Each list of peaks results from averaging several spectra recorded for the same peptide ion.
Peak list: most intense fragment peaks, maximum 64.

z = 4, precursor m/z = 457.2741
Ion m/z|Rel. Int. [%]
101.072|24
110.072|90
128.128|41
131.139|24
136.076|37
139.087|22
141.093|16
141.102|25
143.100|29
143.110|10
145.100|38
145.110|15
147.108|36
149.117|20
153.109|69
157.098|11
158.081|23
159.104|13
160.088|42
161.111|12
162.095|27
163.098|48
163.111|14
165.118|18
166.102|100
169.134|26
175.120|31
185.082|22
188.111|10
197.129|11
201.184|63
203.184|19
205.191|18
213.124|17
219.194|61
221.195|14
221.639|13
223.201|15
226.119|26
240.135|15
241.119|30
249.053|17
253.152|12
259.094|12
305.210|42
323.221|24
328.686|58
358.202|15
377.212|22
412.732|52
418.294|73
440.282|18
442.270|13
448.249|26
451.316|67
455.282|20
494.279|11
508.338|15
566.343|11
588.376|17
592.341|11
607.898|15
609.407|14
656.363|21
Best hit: [iTRAQ8plex]-LPQPVAEQAHK[iTRAQ8plex], 99%
Modifications: an iTRAQ 8-plex tag on the N-terminus and an iTRAQ 8-plex tag on K11; Bond coverage: 6 of 10
Peak assignments:
101.072 immonium Q
110.072 immonium H
305.210 tag ion
328.686 y9^4
418.294 b1
451.316 y1
494.279 y6^2
588.376 y2
592.341 y8^2
656.363 y9^2

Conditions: The sample originates from Escherichia coli. How were the ions fragmented? By HCD.